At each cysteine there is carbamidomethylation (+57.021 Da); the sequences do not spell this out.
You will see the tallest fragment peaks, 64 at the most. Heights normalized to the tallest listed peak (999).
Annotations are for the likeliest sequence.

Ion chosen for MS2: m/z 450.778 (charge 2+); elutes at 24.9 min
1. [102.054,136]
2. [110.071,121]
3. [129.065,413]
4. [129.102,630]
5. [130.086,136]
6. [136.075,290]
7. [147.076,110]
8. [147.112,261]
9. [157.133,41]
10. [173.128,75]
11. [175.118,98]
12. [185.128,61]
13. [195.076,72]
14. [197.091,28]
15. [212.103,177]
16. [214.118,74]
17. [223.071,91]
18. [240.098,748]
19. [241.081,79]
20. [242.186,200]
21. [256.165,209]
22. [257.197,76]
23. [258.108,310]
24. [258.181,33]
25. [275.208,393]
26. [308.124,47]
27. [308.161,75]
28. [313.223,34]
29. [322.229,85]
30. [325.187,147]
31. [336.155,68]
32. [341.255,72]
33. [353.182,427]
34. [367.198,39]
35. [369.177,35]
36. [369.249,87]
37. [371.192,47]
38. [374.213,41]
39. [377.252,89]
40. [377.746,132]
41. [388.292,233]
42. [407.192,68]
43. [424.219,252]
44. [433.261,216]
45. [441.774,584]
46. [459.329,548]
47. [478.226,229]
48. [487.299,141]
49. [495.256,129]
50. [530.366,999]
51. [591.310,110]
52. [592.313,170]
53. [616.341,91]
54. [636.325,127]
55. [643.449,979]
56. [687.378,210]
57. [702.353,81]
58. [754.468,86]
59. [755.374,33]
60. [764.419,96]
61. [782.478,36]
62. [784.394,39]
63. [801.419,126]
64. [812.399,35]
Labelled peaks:
  102.054 a1
  129.102 y1-H2O
  130.086 y1-NH3
  147.112 y1
  157.133 int(LA-CO)
  185.128 int(LA)
  240.098 b2-H2O
  241.081 b2-NH3
  242.186 int(LK)
  256.165 int(LAA)
  257.197 y2-H2O
  258.108 b2
  258.181 y2-NH3
  275.208 y2
  313.223 int(ALK)
  322.229 y6^2+
  353.182 b3-H2O
  369.249 int(LAAL)
  371.192 b3
  377.746 y7-NH3^2+
  388.292 y3
  424.219 b4-H2O
  441.774 p-H2O^2+
  459.329 y4
  495.256 b5-H2O
  530.366 y5
  643.449 y6
Peptide: EQLAALKK (secure)
Modified residues: none; Elemental formula: C40H73N11O12; Matched intensity: 66%; Bond coverage: 6 of 7; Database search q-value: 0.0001; From protein: ATPase inhibitor, mitochondrial (ATP5IF1, Q9UII2); Residues: 65-72; Protein's organism: Homo sapiens; Residues whose order the peaks leave open: E1-Q2
Further peaks fit a co-eluting peptide: VNAELQAR [z=2] - y1 175.118, b2 214.118, y3 374.213, y4 487.299, y5 616.341, y6 687.378, y7 801.419

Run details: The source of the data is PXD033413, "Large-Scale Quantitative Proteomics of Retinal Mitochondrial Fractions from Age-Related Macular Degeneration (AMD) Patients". The sample was prepared from Homo sapiens. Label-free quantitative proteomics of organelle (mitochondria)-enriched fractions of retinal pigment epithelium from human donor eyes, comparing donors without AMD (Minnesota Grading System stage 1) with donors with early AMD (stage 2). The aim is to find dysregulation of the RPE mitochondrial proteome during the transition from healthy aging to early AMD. Experimental condition: material: retinal pigment epithelium, organelle-enriched fraction; clinical group: no AMD (Minnesota Grading System stage 1). Protein digestion was performed with trypsin. Spectrometer: Orbitrap Fusion Lumos.